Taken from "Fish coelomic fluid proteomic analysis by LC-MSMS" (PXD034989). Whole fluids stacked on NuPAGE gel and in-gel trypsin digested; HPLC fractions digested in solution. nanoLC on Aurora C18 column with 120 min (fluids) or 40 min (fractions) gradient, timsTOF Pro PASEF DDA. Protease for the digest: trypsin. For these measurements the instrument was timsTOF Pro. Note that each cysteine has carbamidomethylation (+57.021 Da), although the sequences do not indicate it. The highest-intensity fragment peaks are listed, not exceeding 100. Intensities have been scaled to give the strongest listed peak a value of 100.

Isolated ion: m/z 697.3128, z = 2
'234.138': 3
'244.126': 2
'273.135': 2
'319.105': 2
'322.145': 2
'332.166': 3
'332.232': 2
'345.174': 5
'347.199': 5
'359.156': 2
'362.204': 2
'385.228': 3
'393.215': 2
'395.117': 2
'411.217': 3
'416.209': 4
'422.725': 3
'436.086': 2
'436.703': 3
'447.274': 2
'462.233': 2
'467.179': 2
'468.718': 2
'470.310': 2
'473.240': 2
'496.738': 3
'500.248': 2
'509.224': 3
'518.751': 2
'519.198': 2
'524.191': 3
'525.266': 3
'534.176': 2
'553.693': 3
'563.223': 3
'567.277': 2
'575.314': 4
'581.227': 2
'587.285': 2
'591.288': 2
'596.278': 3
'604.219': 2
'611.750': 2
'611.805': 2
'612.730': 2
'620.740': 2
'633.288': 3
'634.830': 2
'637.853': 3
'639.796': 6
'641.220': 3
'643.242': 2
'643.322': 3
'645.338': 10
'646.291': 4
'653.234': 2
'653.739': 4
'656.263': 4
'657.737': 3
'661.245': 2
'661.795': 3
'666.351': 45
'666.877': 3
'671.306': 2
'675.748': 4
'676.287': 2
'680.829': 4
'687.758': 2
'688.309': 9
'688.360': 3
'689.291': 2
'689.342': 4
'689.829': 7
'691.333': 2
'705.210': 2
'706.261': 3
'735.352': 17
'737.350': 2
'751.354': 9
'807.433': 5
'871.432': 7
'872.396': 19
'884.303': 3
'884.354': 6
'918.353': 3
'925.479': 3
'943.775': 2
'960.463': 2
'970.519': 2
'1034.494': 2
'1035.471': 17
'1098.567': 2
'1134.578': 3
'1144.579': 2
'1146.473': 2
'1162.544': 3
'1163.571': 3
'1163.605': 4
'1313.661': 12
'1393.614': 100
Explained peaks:
1393.614  prec
872.396  y_7
1035.471  y_8
735.352  y_6
688.309  prec-H2O^2
639.796  y_11^2
347.199  y_3
575.314  y_5
596.278  y_10^2
436.703  y_7^2
509.224  y_8-H2O^2
587.285  y_10-H2O^2
359.156  b_4
Interpretation: DSGVYHCEVTAR
ID confidence: very high, 99%
Lower-ranked matches: none in contention
Modifications: only the fixed ones; Calculated monoisotopic mass: 1392.6092 Da; Precursor mass error: +1.3 ppm; Matched intensity: 38%; Bonds covered: 7 of 11; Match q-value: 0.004; Order taken from the database: G3-V4, E8-V9, T10-R12